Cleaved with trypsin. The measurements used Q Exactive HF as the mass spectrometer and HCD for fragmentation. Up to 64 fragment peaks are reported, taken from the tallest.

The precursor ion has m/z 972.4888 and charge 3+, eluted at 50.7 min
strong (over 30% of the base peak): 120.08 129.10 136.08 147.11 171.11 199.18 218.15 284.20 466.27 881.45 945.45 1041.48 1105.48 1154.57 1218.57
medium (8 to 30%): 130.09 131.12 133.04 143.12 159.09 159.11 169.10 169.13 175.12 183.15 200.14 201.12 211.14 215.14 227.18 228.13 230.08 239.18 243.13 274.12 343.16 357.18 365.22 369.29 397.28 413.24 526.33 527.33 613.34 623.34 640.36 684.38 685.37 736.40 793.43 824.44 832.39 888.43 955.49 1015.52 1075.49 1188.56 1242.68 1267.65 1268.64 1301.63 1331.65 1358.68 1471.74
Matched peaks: y1 +K 147.11, y2 +A 218.15, y3 +F 365.22, y4 +T 466.27, y5 +F 613.34, y6 +A 684.38, y8 +GM[Oxidation] 888.43, y9 +G 945.45, y10 +C[Carbamidomethyl] 1105.48, y11 +L 1218.57, y12 +I 1331.65, b2 +IG 171.11, b3 +I 284.20, b4 +I 397.28, b5 +E 526.33, b6 +N 640.36, b9 +LM[Oxidation]D 1015.52, b11 +KV 1242.68, b13 +DN 1471.74, y1-H2O 129.10, y1-NH3 130.09, y2-H2O 200.14, y2-NH3 201.12, y9-CH4SO 881.45, y10-CH4SO 1041.48, y11-CH4SO 1154.57, y12-CH4SO 1267.65, b6-NH3 623.34, a2 143.12, a4 369.29, internal II-CO 199.18, internal IE-CO 215.14, internal II 227.18, internal NL 228.13, internal DN 230.08, internal IE 243.13, internal LC[Carbamidomethyl] 274.12, internal DNL 343.16, internal IEN 357.18, internal GIIE 413.24, imm. F 120.08, imm. C(cam) 133.04
Peptide candidates:
  IGIIENLM[Oxidation]DKVDNLILC[Carbamidomethyl]GGM[Oxidation]AFTFAK (confidence 0.90)
PTMs: oxidation on M8, carbamidomethylation on C17 and oxidation on M20; Elemental formula: C129H211N31O39S3; Precursor mass error: -6.7 ppm; Explained intensity: 79%; Backbone bonds with an ion: 19 of 25; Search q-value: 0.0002; Residues the ladder does not order: I1-G2, L7-D9, K10-V11, D12-N13, G19-M20